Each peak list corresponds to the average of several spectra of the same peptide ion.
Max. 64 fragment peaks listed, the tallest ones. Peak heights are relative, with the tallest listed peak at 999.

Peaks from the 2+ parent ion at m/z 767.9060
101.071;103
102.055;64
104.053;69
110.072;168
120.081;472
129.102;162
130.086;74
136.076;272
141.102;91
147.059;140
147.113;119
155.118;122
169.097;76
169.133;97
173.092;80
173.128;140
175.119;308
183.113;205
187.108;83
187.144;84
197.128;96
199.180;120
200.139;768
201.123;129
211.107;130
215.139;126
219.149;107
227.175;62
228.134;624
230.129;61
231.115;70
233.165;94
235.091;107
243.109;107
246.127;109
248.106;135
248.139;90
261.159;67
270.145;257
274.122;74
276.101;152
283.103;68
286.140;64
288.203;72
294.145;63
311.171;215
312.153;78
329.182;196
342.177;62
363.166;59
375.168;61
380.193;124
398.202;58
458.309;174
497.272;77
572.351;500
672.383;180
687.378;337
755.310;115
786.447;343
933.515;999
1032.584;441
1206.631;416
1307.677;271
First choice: NLTC[Propionamide]VFVDNGLLR 99%
PTMs: propionamide on C4
Chemical formula: C67H111N19O20S
Cleavages seen: 10 of 12
Taxon: Escherichia coli
Peak identities: {"933.515": "y8", "200.139": "a2", "228.134": "b2", "572.351": "y5", "120.081": "immonium F", "1032.584": "y9", "1206.631": "y10", "786.447": "y7", "687.378": "y6", "175.119": "y1", "1307.677": "y11", "311.171": "b3-H2O", "329.182": "b3", "458.309": "y4", "276.101": "int TC[Propionamide]", "248.106": "int TC[Propionamide]-CO", "211.107": "b2-NH3", "215.139": "int LT", "199.180": "int LL-CO", "246.127": "int C[Propionamide]V-CO", "197.128": "int LT-H2O", "187.144": "int LT-CO", "312.153": "b3-NH3", "274.122": "int C[Propionamide]V", "288.203": "y2", "227.175": "int LL", "375.168": "int TC[Propionamide]V"}

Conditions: Biological source: Escherichia coli. For these spectra the fragmentation method was HCD.